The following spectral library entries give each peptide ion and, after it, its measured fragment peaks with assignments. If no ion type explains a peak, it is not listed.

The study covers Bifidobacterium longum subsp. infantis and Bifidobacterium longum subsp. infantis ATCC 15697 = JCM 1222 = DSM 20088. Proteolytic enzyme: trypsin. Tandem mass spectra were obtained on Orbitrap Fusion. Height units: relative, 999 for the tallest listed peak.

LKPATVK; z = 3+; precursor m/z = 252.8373
115.083	40	y2-NH3++
197.134	48	b4-NH3++
205.634	82	b4++
242.193	137	b2+
247.166	999	prec-NH3+++
249.162	21	y5-H2O++
322.214	728	y6++
347.224	190	y3+
Assignment confidence: 90%